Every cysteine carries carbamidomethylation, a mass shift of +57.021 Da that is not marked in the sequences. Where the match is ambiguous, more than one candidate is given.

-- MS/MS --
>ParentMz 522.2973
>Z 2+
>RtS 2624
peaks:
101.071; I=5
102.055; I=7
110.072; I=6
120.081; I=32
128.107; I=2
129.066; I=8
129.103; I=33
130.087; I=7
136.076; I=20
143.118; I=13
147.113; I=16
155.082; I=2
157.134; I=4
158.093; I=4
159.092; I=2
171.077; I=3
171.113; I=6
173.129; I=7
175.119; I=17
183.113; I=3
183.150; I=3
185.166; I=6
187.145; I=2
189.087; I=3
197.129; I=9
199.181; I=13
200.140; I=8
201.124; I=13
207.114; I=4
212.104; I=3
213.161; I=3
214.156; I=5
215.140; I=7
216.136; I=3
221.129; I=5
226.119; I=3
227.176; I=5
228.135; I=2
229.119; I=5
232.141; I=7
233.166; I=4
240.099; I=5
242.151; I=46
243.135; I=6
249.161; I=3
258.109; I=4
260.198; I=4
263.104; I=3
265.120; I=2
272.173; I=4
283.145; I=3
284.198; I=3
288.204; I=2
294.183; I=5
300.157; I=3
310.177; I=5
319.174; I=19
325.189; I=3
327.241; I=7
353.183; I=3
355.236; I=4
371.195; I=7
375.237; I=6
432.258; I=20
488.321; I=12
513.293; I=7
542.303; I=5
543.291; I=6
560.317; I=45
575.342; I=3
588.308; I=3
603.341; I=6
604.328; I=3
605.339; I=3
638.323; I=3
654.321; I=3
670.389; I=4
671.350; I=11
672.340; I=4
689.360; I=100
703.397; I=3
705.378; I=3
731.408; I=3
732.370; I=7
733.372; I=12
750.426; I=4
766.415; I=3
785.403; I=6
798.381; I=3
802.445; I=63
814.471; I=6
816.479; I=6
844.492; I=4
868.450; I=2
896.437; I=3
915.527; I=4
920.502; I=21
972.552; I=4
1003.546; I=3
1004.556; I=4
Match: none found

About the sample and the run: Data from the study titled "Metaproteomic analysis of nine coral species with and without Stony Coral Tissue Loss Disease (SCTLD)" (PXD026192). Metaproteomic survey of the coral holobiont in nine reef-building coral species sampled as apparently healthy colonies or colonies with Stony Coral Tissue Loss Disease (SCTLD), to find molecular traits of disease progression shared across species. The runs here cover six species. Cleaved with trypsin. Spectrometer: Orbitrap Fusion Lumos.